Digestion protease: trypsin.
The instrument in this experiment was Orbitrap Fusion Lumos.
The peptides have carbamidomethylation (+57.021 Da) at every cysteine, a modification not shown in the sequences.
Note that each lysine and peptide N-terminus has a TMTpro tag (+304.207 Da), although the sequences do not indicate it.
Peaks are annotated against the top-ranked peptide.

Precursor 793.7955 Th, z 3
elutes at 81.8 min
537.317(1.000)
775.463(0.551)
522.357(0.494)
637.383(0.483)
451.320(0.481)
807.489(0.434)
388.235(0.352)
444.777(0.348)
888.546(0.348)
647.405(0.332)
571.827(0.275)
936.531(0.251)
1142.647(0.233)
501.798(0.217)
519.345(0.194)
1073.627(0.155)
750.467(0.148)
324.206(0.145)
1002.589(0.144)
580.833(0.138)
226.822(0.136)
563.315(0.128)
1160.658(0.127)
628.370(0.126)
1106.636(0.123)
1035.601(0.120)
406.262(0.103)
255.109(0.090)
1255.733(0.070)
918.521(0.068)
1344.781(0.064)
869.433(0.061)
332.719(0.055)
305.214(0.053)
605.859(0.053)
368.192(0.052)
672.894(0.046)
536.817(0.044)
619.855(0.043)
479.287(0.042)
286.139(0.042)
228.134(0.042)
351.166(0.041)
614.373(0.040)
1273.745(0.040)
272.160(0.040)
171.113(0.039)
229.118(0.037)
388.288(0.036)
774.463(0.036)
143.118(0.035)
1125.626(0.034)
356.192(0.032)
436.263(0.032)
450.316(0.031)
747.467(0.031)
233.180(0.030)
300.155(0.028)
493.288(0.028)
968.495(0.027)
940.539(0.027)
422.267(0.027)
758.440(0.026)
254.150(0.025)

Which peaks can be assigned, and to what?
| m/z | ion |
|---|---|
| 143.118 | internal-AV-CO |
| 171.113 | internal-AV |
| 228.134 | internal-LN |
| 229.118 | internal-VE |
| 254.150 | internal-ASI-H2O |
| 272.160 | internal-ASI |
| 286.139 | internal-VEG |
| 300.155 | internal-AVE |
| 305.214 | intact tag |
| 356.192 | internal-QLN |
| 406.262 | b(1) |
| 451.320 | y(1) |
| 519.345 | b(2) |
| 522.357 | y(2) |
| 637.383 | y(3) |
| 647.405 | b(3) |
| 747.467 | a(4) |
| 750.467 | y(4) |
| 758.440 | b(4)-NH3 |
| 775.463 | b(4) |
| 807.489 | y(5) |
| 888.546 | b(5) |
| 918.521 | y(6)-H2O |
| 936.531 | y(6) |
| 1002.589 | b(6) |
| 1035.601 | y(7) |
| 1073.627 | b(7) |
| 1106.636 | y(8) |
| 1142.647 | b(8)-H2O |
| 1160.658 | b(8) |
| 1255.733 | b(9)-H2O |
| 1273.745 | b(9) |
| 1344.781 | b(10) |

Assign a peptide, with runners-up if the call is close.
TLQQLNASIAVEGLDAK
ID confidence: confident

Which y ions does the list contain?
y1, y2, y3, y4, y5, y6, y7 and y8.

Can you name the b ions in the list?
b1, b2, b3, b4, b5, b6, b7, b8, b9 and b10.

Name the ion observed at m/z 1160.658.
The signal at m/z 1160.658 corresponds to b(8), namely the first 8 residues (TLQQLNAS), charge 1+.

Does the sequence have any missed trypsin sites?
No missed cleavages.